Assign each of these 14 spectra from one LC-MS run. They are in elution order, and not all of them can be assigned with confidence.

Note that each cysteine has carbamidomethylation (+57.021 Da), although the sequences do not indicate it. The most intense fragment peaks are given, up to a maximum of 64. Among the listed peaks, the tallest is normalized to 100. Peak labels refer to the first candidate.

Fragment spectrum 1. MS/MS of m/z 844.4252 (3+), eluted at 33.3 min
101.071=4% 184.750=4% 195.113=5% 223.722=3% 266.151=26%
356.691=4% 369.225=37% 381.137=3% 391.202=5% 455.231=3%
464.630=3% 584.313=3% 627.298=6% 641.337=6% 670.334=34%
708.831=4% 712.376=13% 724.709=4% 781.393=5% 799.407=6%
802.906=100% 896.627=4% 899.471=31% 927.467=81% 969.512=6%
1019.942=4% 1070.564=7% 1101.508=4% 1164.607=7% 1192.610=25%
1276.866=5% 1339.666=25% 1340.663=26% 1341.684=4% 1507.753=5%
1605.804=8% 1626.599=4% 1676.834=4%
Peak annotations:
369.225	y3 +PPR
584.313	y5 +SQ
969.512	y9
1070.564	y10 +T
1339.666	y13 +PGD
670.334	y13++
1507.753	y15 +PA
802.906	y16++ +P
641.337	b7
712.376	b8 +A
356.691	b8++
799.407	b9 +S
927.467	b10 +Q
1192.610	b13 +PPA
781.393	b9-H2O
391.202	b9-H2O++
455.231	b10-H2O++
899.471	a10
1164.607	a13
195.113	internal-PP
266.151	internal-PPA
101.071	Q immonium
1340.663	y13 13C
Putative peptide: ARAPSSAASQPPAPGDTGSLQSQPPR (0.90)
Explained intensity: 88%
Source protein: Rho GTPase-activating protein 23 (ARHGAP23, Q9P227)

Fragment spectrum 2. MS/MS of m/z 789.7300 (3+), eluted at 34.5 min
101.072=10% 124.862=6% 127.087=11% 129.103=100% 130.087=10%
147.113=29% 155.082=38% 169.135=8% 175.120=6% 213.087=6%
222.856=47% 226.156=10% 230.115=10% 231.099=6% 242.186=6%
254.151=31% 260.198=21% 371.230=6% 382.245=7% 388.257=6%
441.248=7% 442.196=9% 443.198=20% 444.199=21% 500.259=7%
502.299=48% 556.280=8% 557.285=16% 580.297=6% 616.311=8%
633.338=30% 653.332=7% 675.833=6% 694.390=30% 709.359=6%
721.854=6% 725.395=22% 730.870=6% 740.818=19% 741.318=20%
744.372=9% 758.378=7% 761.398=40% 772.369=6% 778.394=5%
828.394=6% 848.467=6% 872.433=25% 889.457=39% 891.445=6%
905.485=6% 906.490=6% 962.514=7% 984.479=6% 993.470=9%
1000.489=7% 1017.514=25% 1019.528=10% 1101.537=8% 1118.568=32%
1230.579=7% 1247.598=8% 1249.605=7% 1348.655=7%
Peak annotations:
147.113	y1 +K
260.198	y2 +L
388.257	y3 +Q
502.299	y4 +N
633.338	y5 +M
761.398	y6 +Q
889.457	y7 +Q
1017.514	y8 +Q
1118.568	y9 +T
1247.598	y10 +Q(deam)
1348.655	y11 +T
993.470	y20++
155.082	b2 +GP
254.151	b3 +V
382.245	b4 +K
694.390	b8
848.467	b10 +PG
905.485	b11 +G
962.514	b12 +G
1019.528	b13 +G
1249.605	b15 +TQ(deam)
675.833	b16++ +T
129.103	y1-H2O
130.087	y1-NH3
242.186	y2-H2O
371.230	y3-NH3
616.311	y5-NH3
744.372	y6-NH3
872.433	y7-NH3
1000.489	y8-NH3
1101.537	y9-NH3
1230.579	y10-NH3
828.394	y16-H2O++
984.479	y20-H2O++
730.870	b17-H2O++
127.087	a2
226.156	a3
213.087	internal-TQ(deam)-H2O
230.115	internal-TQ
231.099	internal-TQ(deam)
101.072	Q immonium
906.490	b11 13C
Putative peptide: GPVKPTGGPGGGGTQ(deam)TQQQMNQLK (0.99)
Explained intensity: 73%
Source protein: Probable ATP-dependent RNA helicase DDX6 (DDX6, P26196)

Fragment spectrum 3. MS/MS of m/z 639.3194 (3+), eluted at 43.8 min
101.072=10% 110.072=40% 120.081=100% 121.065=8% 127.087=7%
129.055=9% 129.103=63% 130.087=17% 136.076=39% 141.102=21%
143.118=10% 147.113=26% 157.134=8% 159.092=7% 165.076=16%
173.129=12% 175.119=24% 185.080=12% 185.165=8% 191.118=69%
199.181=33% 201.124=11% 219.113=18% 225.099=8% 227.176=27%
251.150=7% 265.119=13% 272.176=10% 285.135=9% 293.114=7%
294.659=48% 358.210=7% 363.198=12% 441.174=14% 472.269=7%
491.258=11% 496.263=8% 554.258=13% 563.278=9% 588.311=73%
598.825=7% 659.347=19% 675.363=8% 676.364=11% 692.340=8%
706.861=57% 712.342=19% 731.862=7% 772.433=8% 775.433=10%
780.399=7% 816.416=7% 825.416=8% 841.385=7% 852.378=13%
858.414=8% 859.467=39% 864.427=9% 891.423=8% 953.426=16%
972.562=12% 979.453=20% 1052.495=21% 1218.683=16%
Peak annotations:
175.119	y1 +R
363.198	y3 +ST
491.258	y4 +Q
588.311	y5 +P
294.659	y5++
659.347	y6 +A
772.433	y7 +L
859.467	y8 +S
598.825	y11++ +SHI
706.861	y13++ +SE
780.399	y14++ +F
441.174	internal-SESH
101.072	Q immonium
110.072	H immonium
120.081	F immonium
Putative peptide: (ac)-SRAFSESHISLAPQSTR (0.90)
Explained intensity: 39%
Source protein: Protein Shroom4 (SHROOM4, Q9ULL8)

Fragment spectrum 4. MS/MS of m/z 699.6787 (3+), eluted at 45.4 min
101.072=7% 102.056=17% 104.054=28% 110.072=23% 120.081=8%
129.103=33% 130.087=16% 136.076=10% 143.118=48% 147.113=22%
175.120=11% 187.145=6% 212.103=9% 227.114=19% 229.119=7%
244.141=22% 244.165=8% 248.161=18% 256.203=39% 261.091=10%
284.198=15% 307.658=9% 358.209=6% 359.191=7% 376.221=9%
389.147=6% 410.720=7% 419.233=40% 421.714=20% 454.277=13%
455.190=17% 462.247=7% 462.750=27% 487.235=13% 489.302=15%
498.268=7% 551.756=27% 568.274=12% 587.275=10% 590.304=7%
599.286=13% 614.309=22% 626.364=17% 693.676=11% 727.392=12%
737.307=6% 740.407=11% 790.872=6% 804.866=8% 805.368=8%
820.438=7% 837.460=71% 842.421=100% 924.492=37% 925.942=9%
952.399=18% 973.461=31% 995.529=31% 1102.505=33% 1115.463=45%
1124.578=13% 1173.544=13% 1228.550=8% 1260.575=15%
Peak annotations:
147.113	y1 +K
248.161	y2 +T
376.221	y3 +Q
489.302	y4 +L
626.364	y5 +H
740.407	y6 +N
837.460	y7 +P
419.233	y7++
924.492	y8 +S
462.750	y8++
995.529	y9 +A
498.268	y9++
1124.578	y10 +E
244.141	b2 +SR
454.277	b4 +PL
614.309	b5 +C
307.658	b5++
727.392	b6 +L
842.421	b7 +D
421.714	b7++
973.461	b8 +M
487.235	b8++
1102.505	b9 +E
551.756	b9++
1173.544	b10 +A
587.275	b10++
1260.575	b11 +S
804.866	b14++ +PNH
129.103	y1-H2O
130.087	y1-NH3
358.209	y3-H2O
359.191	y3-NH3
820.438	y7-NH3
410.720	y7-NH3++
227.114	b2-NH3
693.676	p-H2O+++
212.103	internal-PN
229.119	internal-LD
261.091	internal-ME
389.147	internal-CLD
462.247	internal-PNHL
590.304	internal-PNHLQ
599.286	internal-PLCLD
101.072	Q immonium
102.056	E immonium
104.054	M immonium
110.072	H immonium
805.368	b14++ 13C
Putative peptide: SRPLCLDMEASPNHLQTK (0.99)
Explained intensity: 78%
Source protein: Rap guanine nucleotide exchange factor-like 1 (RAPGEFL1, Q9UHV5)

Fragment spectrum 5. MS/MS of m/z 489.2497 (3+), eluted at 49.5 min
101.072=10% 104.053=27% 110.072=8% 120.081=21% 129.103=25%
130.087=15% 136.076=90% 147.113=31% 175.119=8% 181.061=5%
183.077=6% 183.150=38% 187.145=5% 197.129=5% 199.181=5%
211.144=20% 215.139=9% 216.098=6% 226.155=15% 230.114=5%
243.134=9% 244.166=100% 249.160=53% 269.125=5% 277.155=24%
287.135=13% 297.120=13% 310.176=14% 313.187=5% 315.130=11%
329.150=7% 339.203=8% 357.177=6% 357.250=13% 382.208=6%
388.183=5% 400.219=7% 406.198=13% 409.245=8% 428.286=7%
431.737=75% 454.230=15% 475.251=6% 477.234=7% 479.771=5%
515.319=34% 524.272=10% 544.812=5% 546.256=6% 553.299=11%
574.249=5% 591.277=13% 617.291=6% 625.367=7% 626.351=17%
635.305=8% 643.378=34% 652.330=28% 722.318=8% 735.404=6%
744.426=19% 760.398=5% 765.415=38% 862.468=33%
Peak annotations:
147.113	y1 +K
244.166	y2 +P
357.250	y3 +L
428.286	y4 +A
515.319	y5 +S
643.378	y6 +Q
744.426	y7 +T
277.155	b2 +YL
406.198	b3 +E
477.234	b4 +A
591.277	b5 +N
722.318	b6 +M
129.103	y1-H2O
130.087	y1-NH3
226.155	y2-H2O
625.367	y6-H2O
626.351	y6-NH3
313.187	y6-H2O++
388.183	b3-H2O
574.249	b5-NH3
249.160	a2
183.150	internal-LP-CO
211.144	internal-LP
215.139	internal-LE-CO
216.098	internal-QS
230.114	internal-TQ
243.134	internal-LE
269.125	internal-QSA-H2O
287.135	internal-QSA
297.120	internal-EAN-H2O
315.130	internal-EAN
400.219	internal-QSAL
101.072	Q immonium
104.053	M immonium
136.076	Y immonium
Putative peptide: YLEANMTQSALPK (0.99)
Explained intensity: 66%
Source protein: Obg-like ATPase 1 (OLA1, Q9NTK5)

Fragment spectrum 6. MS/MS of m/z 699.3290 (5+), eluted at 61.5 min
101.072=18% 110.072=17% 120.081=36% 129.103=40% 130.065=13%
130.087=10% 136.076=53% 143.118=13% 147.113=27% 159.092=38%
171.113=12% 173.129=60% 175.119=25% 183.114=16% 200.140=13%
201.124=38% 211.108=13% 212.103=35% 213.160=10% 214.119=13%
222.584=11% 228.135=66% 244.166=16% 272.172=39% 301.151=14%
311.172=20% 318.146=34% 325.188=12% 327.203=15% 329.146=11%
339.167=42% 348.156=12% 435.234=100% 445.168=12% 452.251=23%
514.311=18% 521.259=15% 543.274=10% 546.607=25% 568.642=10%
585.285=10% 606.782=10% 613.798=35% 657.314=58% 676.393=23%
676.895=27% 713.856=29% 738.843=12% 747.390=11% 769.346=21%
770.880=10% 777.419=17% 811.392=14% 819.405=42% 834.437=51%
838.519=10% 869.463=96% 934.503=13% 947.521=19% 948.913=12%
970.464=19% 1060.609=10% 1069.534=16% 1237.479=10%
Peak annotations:
175.119	y1 +R
514.311	y4 +PNK
869.463	y8
435.234	y8++
521.259	y10++ +GD
585.285	y11++ +Q
613.798	y12++ +G
657.314	y13++ +S
713.856	y14++ +L
770.880	y15++ +N
819.405	y16++ +P
546.607	y16+++
228.135	b2 +LN
327.203	b3 +V
738.843	b12++
211.108	b2-NH3
200.140	a2
173.129	internal-LS-CO
183.114	internal-LS-H2O
201.124	internal-LS
212.103	internal-NP
214.119	internal-NV
325.188	internal-PNL
101.072	Q immonium
120.081	F immonium
136.076	Y immonium
159.092	W immonium
Putative peptide: LNVFKNDQDTWDYTNPNLSGQGDPGSNPNKR at M+1 (0.50) or LNVFKNDQDTWDYTN(deam)PNLSGQGDPGSNPNKR (0.30) or LNVFKN(deam)DQDTWDYTNPNLSGQGDPGSNPNKR (0.05)
Source protein: Heterogeneous nuclear ribonucleoprotein L (HNRNPL, P14866)

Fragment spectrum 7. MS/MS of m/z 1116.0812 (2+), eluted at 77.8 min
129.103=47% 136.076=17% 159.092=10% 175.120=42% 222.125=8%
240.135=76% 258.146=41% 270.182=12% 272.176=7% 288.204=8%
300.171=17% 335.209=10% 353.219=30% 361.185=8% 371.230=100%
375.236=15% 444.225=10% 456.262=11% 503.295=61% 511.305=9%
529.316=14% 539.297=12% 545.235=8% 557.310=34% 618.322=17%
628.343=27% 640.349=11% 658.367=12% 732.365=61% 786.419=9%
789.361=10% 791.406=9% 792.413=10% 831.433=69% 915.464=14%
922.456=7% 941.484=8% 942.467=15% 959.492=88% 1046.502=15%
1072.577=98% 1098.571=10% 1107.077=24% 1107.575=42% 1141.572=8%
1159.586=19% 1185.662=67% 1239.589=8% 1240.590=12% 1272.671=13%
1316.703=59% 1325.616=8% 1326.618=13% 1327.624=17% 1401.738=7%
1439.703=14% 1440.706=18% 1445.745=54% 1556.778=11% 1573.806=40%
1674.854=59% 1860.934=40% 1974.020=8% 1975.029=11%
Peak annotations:
175.120	y1 +R
288.204	y2 +L
375.236	y3 +S
503.295	y4 +Q
618.322	y5 +D
732.365	y6 +N
831.433	y7 +V
959.492	y8 +Q
1072.577	y9 +L
1185.662	y10 +L
1316.703	y11 +M
1445.745	y12 +E
1573.806	y13 +Q
1674.854	y14 +T
1860.934	y15 +W
1974.020	y16 +I
258.146	b2 +EK
371.230	b3 +I
557.310	b4 +W
786.419	b6 +TQ
915.464	b7 +E
1046.502	b8 +M
1159.586	b9 +L
1272.671	b10 +L
941.484	y8-H2O
942.467	y8-NH3
1556.778	y13-NH3
922.456	y15-NH3++
240.135	b2-H2O
353.219	b3-H2O
539.297	b4-H2O
640.349	b5-H2O
1141.572	b9-H2O
529.316	a4
1107.077	p-H2O++
1107.575	p-NH3++
272.176	internal-IW-CO
300.171	internal-IW
545.235	internal-WTQE
159.092	W immonium
1975.029	y16 13C
Putative peptide: EKIWTQEMLLQVNDQSLR (0.99)
Explained intensity: 81%
Source protein: Epidermal growth factor receptor kinase substrate 8-like protein 2 (EPS8L2, Q9H6S3)

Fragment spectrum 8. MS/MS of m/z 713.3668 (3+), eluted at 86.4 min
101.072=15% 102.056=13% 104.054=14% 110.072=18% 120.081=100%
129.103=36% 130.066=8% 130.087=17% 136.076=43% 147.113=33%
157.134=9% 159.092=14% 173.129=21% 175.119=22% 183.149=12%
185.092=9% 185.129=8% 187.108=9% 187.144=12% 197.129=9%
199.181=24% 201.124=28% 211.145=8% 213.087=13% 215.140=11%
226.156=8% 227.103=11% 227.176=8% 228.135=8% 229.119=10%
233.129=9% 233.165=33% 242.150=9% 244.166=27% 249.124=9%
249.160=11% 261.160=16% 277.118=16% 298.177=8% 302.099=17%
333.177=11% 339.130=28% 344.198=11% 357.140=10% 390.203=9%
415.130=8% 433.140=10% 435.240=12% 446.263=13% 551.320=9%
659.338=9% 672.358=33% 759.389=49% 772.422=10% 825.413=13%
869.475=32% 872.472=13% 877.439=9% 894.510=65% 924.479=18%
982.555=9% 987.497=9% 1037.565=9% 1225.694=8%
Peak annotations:
147.113	y1 +K
333.177	y3 +GE
446.263	y4 +I
672.358	y6 +PE
759.389	y7 +S
872.472	y8 +I
987.497	y9 +D
261.160	b2 +FL
129.103	y1-H2O
130.087	y1-NH3
344.198	b3-H2O
233.165	a2
298.177	internal-ISP
101.072	Q immonium
102.056	E immonium
120.081	F immonium
Putative peptide: FLTTLQQFGNDISPEIGEK at M+1 (0.90)
Explained intensity: 37%
Source protein: Protein CBFA2T2 (CBFA2T2, O43439)

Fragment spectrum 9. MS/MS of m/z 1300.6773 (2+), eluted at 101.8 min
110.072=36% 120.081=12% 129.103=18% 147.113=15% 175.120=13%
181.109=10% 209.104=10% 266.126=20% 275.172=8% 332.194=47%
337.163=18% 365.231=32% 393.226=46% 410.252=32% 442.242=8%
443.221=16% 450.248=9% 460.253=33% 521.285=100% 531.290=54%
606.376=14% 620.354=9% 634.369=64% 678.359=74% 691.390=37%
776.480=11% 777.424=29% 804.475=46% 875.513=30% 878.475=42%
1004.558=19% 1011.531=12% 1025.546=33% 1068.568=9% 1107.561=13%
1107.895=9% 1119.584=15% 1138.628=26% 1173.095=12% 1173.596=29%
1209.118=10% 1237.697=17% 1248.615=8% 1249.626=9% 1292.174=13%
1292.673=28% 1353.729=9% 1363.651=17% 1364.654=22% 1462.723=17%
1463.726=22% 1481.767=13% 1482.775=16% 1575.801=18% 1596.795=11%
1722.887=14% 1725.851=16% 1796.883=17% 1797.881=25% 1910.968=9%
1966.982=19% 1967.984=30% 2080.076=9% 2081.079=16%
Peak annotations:
147.113	y1 +K
275.172	y2 +Q
332.194	y3 +G
460.253	y4 +Q
531.290	y5 +A
678.359	y6 +F
777.424	y7 +V
878.475	y8 +T
1025.546	y9 +F
1138.628	y10 +L
1237.697	y11 +V
1481.767	y13 +ED
1596.795	y14 +D
1725.851	y15 +E
1796.883	y16 +A
1966.982	y18 +GL
2080.076	y19 +L
1173.095	y21++ +HQ
393.226	b4
521.285	b5 +Q
634.369	b6 +L
691.390	b7 +G
804.475	b8 +L
875.513	b9 +A
1004.558	b10 +E
1119.584	b11 +D
1248.615	b12 +E
1363.651	b13 +D
1462.723	b14 +V
1575.801	b15 +L
1722.887	b16 +F
129.103	y1-H2O
442.242	y4-H2O
443.221	y4-NH3
365.231	a4
606.376	a6
776.480	a8
181.109	internal-AH-CO
209.104	internal-AH
266.126	internal-HQ
337.163	internal-AHQ
450.248	internal-LAHQ
110.072	H immonium
120.081	F immonium
1173.596	y21++ 13C
1249.626	b12 13C
1364.654	b13 13C
1463.726	b14 13C
1482.775	y13 13C
1797.881	y16 13C
1967.984	y18 13C
2081.079	y19 13C
Putative peptide: ALAHQLGLAEDEDVLFTVFAQGQK (0.99)
Explained intensity: 89%
Source protein: Plexin-A1 (PLXNA1, Q9UIW2)

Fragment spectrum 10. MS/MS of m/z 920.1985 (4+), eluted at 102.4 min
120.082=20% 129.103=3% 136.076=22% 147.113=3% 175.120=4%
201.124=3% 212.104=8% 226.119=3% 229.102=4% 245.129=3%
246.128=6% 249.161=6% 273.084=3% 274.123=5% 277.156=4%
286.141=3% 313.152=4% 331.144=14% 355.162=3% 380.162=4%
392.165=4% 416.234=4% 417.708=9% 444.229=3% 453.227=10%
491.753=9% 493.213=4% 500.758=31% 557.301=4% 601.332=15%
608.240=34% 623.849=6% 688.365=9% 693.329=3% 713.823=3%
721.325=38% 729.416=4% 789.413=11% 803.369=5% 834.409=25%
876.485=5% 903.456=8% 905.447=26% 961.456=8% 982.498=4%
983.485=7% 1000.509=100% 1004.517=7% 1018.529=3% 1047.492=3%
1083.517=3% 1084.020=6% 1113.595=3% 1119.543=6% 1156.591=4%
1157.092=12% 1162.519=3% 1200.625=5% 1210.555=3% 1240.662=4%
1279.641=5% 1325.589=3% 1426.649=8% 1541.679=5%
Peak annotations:
175.120	y1 +R
601.332	y5
688.365	y6 +S
789.413	y7 +T
903.456	y8 +N
1000.509	y9 +P
500.758	y9++
1113.595	y10 +L
557.301	y10++
1200.625	y11 +S
982.498	y9-H2O
983.485	y9-NH3
491.753	y9-H2O++
1541.679	b14-H2O
201.124	internal-SL
212.104	internal-PN
226.119	internal-GAP
245.129	internal-PF
286.141	internal-AVD
313.152	internal-PNT
120.082	F immonium
136.076	Y immonium
Putative peptide: (ac)-MGYTDILAVDPDEPVHGAPFYFSLPNTSPEISR (0.90)
Explained intensity: 47%
Source protein: Desmocollin-3 (DSC3, Q14574)

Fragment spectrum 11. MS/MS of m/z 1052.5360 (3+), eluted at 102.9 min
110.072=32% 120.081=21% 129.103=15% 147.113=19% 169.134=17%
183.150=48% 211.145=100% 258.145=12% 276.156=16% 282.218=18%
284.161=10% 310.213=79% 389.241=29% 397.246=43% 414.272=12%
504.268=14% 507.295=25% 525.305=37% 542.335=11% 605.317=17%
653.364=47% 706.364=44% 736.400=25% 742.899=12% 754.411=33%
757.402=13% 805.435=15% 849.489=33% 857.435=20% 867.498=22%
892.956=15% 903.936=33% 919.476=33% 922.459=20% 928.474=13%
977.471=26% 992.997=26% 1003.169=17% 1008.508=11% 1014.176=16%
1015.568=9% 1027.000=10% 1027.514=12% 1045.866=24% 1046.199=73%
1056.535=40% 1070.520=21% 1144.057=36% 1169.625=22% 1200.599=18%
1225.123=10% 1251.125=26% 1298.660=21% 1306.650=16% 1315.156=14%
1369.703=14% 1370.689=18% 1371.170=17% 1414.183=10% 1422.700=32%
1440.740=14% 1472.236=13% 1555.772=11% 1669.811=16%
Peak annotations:
147.113	y1 +K
276.156	y2 +E
389.241	y3 +L
504.268	y4 +D
605.317	y5 +T
706.364	y6 +T
805.435	y7 +V
919.476	y8 +N
1056.535	y9 +H
1169.625	y10 +L
1298.660	y11 +E
1369.703	y12 +A
1440.740	y13 +A
1555.772	y14 +D
1669.811	y15 +N
903.936	y16++ +H
977.471	y17++ +F
1027.000	y18++ +V
1070.520	y19++ +S
1144.057	y20++ +F
1200.599	y21++ +I
1251.125	y22++ +T
1315.156	y23++ +Q
1422.700	y25++ +SQ
1472.236	y26++ +V
129.103	y1-H2O
258.145	y2-H2O
1306.650	y23-NH3++
1414.183	y25-NH3++
110.072	H immonium
120.081	F immonium
Putative peptide: (ac)-LGVSQQTIFSVFHNDAAELHNVTTDLEK (0.90)
Explained intensity: 43%
Source protein: DNA ligase 4 (LIG4, P49917)

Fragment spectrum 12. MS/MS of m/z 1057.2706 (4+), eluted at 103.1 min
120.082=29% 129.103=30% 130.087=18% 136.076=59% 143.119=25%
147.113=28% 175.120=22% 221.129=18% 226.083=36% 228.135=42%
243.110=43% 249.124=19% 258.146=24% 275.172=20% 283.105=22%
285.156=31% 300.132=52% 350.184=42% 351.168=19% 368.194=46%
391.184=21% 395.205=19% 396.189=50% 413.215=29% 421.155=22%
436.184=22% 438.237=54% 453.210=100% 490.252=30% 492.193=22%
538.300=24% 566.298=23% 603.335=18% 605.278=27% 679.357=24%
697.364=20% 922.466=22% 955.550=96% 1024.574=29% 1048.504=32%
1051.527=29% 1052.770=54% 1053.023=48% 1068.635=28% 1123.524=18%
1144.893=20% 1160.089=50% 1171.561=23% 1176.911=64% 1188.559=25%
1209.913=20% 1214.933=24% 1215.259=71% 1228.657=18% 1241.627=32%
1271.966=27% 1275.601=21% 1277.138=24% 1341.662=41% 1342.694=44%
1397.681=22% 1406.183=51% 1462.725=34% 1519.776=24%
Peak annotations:
147.113	y1 +K
275.172	y2 +Q
438.237	y3 +Y
922.466	y7
1275.601	y10 +SHE
1160.089	y19++
1241.627	y20++ +Y
1277.138	y21++ +A
1341.662	y22++ +E
1406.183	y23++ +E
1462.725	y24++ +I
1176.911	y29+++
1214.933	y30+++ +N
243.110	b2 +QN
300.132	b3 +G
413.215	b4 +I
697.364	b7 +GIN
1188.559	b11
129.103	y1-H2O
130.087	y1-NH3
258.146	y2-NH3
226.083	b2-NH3
283.105	b3-NH3
395.205	b4-H2O
396.189	b4-NH3
453.210	b5-NH3
566.298	b6-NH3
679.357	b7-H2O
1052.770	p-NH3++++
228.135	internal-IN
285.156	internal-NGI
421.155	internal-PYC
492.193	internal-PYCA
605.278	internal-PYCAL
120.082	F immonium
136.076	Y immonium
1053.023	p-NH3++++ 13C
1215.259	y30+++ 13C
Putative peptide: QNGIGINPYCALIEEAYGLDKIEFLQSHENQEIYQK at M+1 (0.90)
Explained intensity: 65%
Source protein: Importin subunit alpha-6 (KPNA5, O15131)

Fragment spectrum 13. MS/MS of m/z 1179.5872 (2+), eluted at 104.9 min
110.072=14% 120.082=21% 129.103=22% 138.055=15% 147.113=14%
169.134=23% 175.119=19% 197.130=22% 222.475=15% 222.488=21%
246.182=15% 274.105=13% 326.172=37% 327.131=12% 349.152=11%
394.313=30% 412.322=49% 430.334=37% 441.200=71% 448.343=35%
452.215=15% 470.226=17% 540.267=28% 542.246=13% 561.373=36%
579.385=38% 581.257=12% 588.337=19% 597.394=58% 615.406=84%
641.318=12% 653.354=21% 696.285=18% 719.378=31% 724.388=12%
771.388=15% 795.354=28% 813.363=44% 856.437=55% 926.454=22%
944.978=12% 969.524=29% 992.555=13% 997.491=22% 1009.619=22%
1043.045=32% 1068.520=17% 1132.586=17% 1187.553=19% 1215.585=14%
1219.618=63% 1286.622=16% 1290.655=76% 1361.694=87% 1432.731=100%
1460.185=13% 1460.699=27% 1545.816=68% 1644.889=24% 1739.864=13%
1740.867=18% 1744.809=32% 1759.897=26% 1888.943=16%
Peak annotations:
147.113	y1 +K
246.182	y2 +V
588.337	y5 +NDI
719.378	y6 +M
856.437	y7 +H
969.524	y8 +L
1132.586	y9 +Y
1219.618	y10 +S
1290.655	y11 +A
1361.694	y12 +A
1432.731	y13 +A
1545.816	y14 +L
1644.889	y15 +V
1759.897	y16 +D
1888.943	y17 +E
944.978	y17++
1043.045	y19++ +PV
274.105	b3 +GDT
470.226	b5 +PV
813.363	b8 +EDV
926.454	b9 +L
997.491	b10 +A
1068.520	b11 +A
129.103	y1-H2O
452.215	b5-H2O
581.257	b6-H2O
696.285	b7-H2O
795.354	b8-H2O
169.134	internal-PV-CO
197.130	internal-PV
326.172	internal-PVE
441.200	internal-PVED
540.267	internal-PVEDV
653.354	internal-PVEDVL
110.072	H immonium
Putative peptide: GDTPVEDVLAAASYLHMNDIVK (0.99)
Explained intensity: 61%
Source protein: Zinc finger and BTB domain-containing protein 3 (ZBTB3, Q9H5J0)

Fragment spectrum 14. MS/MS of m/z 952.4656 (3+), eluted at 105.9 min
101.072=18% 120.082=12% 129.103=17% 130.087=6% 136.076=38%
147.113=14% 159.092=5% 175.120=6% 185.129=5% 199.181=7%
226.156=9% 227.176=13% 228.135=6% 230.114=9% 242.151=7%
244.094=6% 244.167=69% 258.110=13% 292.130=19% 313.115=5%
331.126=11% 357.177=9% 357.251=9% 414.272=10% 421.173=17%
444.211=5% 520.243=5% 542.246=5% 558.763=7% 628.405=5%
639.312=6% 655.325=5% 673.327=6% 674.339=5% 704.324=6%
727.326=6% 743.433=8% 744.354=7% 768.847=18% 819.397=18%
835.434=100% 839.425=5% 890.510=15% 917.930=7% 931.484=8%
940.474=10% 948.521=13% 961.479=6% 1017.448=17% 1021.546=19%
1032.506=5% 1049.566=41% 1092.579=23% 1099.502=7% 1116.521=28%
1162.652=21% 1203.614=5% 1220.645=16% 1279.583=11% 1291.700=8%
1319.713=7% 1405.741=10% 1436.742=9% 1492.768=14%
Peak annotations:
147.113	y1 +K
244.167	y2 +P
357.251	y3 +I
414.272	y4 +G
628.405	y6 +TL
743.433	y7 +D
890.510	y8 +F
1021.546	y9 +M
1092.579	y10 +A
1220.645	y11 +Q
1319.713	y12 +V
331.126	b3 +N(deam)SQ
444.211	b4 +L
1017.448	b9
1116.521	b10 +V
558.763	b10++
1279.583	b11 +Y
704.324	b12++ +Q
768.847	b13++ +E
917.930	b16++ +VQA
129.103	y1-H2O
130.087	y1-NH3
226.156	y2-H2O
1203.614	y11-NH3
313.115	b3-H2O
1099.502	b10-NH3
228.135	internal-VQ
230.114	internal-QE-CO
242.151	internal-QL
258.110	internal-QE
292.130	internal-YQ
357.177	internal-QLD
421.173	internal-YQE
520.243	internal-EVYQ
101.072	Q immonium
120.082	F immonium
136.076	Y immonium
Putative peptide: N(deam)SQLDKNSEVYQEVQAMFDTLGIPK (0.50) or NSQ(deam)LDKNSEVYQEVQAMFDTLGIPK (0.45)
Source protein: Protein FAM98B (FAM98B, Q52LJ0)

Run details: The origin of the sample is Homo sapiens. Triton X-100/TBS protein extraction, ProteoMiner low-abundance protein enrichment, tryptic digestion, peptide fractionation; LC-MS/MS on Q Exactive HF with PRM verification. The sample: material: bladder tissue; method: LC-MS/MS, Q Exactive HF. Enzyme: trypsin. Precursor fragmentation: HCD.